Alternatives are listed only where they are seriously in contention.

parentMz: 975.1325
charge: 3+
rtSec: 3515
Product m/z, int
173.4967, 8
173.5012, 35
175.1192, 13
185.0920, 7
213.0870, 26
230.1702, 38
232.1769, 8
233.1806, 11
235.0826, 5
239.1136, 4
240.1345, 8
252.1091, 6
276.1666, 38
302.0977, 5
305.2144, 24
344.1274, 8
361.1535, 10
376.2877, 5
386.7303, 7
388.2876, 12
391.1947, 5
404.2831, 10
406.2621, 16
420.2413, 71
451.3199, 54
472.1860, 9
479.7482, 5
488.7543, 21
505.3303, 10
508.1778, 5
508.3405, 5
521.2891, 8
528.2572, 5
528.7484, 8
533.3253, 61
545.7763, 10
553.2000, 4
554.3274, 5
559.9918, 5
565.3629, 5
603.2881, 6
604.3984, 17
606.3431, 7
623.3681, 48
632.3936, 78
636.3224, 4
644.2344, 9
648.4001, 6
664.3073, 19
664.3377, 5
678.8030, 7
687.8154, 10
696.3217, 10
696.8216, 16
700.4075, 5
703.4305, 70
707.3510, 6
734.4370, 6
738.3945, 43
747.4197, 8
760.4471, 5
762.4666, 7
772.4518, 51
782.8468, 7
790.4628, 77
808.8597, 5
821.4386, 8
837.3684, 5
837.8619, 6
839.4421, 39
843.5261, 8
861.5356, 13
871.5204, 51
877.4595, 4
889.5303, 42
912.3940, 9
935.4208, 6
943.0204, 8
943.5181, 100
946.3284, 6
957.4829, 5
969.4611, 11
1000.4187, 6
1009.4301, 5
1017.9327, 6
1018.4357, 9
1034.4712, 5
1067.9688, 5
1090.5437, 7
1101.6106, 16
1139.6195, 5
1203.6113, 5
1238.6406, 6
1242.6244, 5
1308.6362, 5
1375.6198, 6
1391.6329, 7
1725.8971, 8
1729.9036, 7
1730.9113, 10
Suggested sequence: [+304.2071]-DLVASVPDMQGDGEDNHTDGDK[+304.2071]
Chance of being right: 0.99
Modifications: a TMTpro tag on the N-terminus and a TMTpro tag on K22 | Formula: C108[13C]14H193N29[15N]4O47S | Theoretical neutral mass: 2922.3798 Da | Share of listed intensity explained: 63% | Backbone bonds with an ion: 15 of 21 | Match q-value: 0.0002 | Measured neutral mass: 2922.376 Da | Order not shown by the fragments: P7-D8, M9-D12, G13-E14, G20-D21
Assigned peaks:
  185.0920 internal-PD-CO
  213.0870 internal-PD
  239.1136 internal-HT
  252.1091 internal-NH
  302.0977 internal-DGE
  305.2144 cleaved tag
  344.1274 internal-PDM
  420.2413 b1
  451.3199 y1
  472.1860 internal-PDMQ
  479.7482 y6-H2O++
  488.7543 y6++
  505.3303 a2
  533.3253 b2
  545.7763 y7++
  603.2881 y8++
  604.3984 a3
  606.3431 y3-NH3
  623.3681 y3
  632.3936 b3
  644.2344 internal-PDMQGD
  696.3217 y10++
  696.8216 y10++ M+1
  703.4305 b4
  738.3945 y4
  762.4666 a5
  772.4518 b5-H2O
  790.4628 b5
  821.4386 y5-H2O
  837.3684 y13-H2O++
  837.8619 y13-NH3++
  839.4421 y5
  861.5356 a6
  871.5204 b6-H2O
  889.5303 b6
  969.4611 precursor-NH3+++
  1009.4301 y16-NH3++
  1017.9327 y16++
  1018.4357 y16++ M+1
  1034.4712 b17-NH3++
  1090.5437 y7
  1101.6106 b8
  1391.6329 y10

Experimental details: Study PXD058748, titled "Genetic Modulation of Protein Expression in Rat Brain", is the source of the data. In terms of species, the sample is from Rattus norvegicus. Experimental condition: material: whole brain. Cleavage enzyme: trypsin. Spectra were recorded on Orbitrap Fusion using HCD fragmentation.